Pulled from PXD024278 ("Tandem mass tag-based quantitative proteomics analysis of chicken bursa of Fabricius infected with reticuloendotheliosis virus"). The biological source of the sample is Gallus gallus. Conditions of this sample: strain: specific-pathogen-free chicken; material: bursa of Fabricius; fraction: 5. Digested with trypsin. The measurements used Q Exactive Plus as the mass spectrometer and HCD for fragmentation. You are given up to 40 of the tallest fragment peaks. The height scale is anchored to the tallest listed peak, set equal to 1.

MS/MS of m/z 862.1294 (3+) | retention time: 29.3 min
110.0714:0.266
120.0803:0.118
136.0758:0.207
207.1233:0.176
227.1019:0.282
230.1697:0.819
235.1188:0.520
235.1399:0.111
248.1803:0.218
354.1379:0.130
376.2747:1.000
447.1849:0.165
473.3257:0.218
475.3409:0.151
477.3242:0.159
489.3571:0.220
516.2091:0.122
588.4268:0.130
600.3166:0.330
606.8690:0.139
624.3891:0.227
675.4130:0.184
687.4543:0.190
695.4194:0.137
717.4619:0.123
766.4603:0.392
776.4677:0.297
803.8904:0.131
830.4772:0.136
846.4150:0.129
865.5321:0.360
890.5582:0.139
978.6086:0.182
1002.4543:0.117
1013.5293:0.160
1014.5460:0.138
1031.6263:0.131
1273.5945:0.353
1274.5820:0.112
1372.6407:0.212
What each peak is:
y1 376.2747
y2 477.3242
y3 624.3891
y4 695.4194
y5 766.4603
y6 865.5321
y7 978.6086
y9^2 606.8690
b4 600.3166
b10 1002.4543
b13 1273.5945
b14 1372.6407
b16^2 803.8904
int. PH-28 207.1233
int. PH 235.1188
imm H 110.0714
imm F 120.0803
cleaved tag 230.1697
Proposed peptides:
1. [TMT6plex]-TGPN[Deamidated]GSGGSGVGDVPHLVAAFTK[TMT6plex] (strong)
Elemental formula: C108[13C]8H184N28[15N]2O36 | Matched intensity: 60% | Cleavages seen: 11 of 22 | Measured neutral mass: 2583.366 Da